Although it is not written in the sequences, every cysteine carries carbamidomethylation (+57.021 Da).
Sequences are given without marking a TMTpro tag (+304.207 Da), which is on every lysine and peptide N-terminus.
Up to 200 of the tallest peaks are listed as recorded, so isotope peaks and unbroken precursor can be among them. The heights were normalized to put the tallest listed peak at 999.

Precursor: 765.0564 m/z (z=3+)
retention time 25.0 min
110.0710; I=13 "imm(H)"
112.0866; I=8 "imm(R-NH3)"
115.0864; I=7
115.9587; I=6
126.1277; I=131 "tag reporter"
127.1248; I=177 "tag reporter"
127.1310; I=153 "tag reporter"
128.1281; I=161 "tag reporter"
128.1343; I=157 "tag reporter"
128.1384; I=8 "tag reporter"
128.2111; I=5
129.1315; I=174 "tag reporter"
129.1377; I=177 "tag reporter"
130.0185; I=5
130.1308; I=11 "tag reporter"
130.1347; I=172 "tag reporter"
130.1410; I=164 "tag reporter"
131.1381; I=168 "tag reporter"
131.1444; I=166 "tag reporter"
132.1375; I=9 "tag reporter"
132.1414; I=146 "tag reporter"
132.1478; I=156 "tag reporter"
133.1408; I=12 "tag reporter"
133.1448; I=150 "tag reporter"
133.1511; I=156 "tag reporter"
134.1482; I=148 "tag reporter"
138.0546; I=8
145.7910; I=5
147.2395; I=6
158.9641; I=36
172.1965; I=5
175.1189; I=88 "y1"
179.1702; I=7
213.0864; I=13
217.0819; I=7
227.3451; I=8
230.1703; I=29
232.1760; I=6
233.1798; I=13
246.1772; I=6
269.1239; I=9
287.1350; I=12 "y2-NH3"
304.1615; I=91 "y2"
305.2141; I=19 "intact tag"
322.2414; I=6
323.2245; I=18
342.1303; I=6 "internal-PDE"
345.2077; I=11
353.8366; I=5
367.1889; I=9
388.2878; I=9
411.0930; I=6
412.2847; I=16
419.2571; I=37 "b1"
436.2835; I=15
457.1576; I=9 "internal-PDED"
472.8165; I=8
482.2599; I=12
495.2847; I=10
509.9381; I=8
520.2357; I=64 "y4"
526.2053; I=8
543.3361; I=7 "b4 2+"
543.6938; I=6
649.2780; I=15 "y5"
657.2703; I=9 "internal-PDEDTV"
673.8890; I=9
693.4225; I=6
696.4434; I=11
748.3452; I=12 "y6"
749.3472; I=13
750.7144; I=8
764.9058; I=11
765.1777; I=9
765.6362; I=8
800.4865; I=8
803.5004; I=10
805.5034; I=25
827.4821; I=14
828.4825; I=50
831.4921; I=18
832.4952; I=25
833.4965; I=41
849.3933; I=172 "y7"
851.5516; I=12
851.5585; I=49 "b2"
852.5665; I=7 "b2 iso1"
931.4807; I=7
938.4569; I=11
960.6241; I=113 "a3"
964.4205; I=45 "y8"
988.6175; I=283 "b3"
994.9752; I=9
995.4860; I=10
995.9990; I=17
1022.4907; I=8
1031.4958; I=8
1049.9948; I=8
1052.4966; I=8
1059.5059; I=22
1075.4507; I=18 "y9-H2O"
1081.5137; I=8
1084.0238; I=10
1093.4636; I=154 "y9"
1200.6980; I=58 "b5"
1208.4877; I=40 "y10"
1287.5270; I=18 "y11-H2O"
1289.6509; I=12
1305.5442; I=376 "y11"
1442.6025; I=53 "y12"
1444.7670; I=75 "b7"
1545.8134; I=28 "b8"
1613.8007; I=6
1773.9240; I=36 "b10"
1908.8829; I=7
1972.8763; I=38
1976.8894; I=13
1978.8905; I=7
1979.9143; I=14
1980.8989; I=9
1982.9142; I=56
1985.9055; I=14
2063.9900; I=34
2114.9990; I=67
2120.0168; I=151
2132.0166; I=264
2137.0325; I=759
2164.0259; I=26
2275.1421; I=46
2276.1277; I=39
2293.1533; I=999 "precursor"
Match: NKHPDEDTVESEER - 99%
Modified residues: only the fixed ones | Matched intensity: 71% | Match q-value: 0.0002 | Measured neutral mass: 2292.147 Da

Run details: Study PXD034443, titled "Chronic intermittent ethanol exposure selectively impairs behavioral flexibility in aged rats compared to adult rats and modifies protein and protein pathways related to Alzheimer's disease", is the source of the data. Species sampled: Rattus norvegicus. Experimental condition: material: hippocampus; time: young adult (8 weeks old at start); tmt mix: ethanol gavage and water gavage rats; fraction: 14. Proteolysis: trypsin. Note that the instrument was Q Exactive HF.